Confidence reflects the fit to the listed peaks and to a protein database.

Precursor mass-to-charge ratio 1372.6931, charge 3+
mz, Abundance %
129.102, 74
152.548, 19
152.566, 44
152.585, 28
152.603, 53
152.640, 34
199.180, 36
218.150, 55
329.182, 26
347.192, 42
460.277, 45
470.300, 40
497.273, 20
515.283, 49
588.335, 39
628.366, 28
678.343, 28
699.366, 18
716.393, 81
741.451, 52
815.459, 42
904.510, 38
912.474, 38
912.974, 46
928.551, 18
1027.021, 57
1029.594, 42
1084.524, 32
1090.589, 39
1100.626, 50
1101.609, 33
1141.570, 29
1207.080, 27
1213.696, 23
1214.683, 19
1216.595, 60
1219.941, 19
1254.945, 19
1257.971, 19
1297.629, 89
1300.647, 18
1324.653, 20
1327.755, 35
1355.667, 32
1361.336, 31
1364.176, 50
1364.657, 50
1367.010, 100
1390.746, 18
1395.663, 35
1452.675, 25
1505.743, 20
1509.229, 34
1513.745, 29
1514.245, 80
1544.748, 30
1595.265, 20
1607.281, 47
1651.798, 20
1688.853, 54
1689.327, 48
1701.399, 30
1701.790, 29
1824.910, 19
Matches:
1) IIKDGTIYWGKDNSLMIDNDMNNHNLATLVQQLEAK - confident
Calculated monoisotopic mass: 4115.0456 Da | Share of listed intensity explained: 53% | Backbone bonds with an ion: 19 of 35 | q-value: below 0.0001 | Protein match: Biopolymer transport protein ExbD/TolR (Amuc_0546, B2UP14) | Position in protein: 68-103 | Taxon: Akkermansia muciniphila | Order not fixed by the main ion series: I1-D4, G5-T6, G10-D12, N13-I17, N19-D20, M21-H24, N25-L26, A35-K36
Explained peaks:
* 218.150 = y2
* 347.192 = y3
* 460.277 = y4
* 588.335 = y5
* 716.393 = y6
* 815.459 = y7
* 928.551 = y8
* 1029.594 = y9
* 1100.626 = y10
* 1327.755 = y12
* 912.474 = y16++
* 1027.021 = y18++
* 1084.524 = y19++
* 1513.745 = y27++
* 470.300 = b4
* 628.366 = b6
* 741.451 = b7
* 904.510 = b8
* 1090.589 = b9
* 1390.746 = b12
* 129.102 = y1-H2O
* 329.182 = y3-H2O
* 699.366 = y6-NH3
* 1297.629 = y23-H2O++
* 199.180 = a2
* 1367.010 = p-NH3+++
* 912.974 = y16++ 13C
* 1514.245 = y27++ 13C

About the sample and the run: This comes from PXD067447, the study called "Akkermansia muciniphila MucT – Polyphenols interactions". Species sampled: Akkermansia muciniphila ATCC BAA-835. Experimental condition: strain: MucT (ATCC BAA-835); material: cells; medium: basal medium; treatment: vehicle control; time: 21 h. Proteins were subjected to digestion with trypsin. Acquisition: HCD on Orbitrap Exploris 480.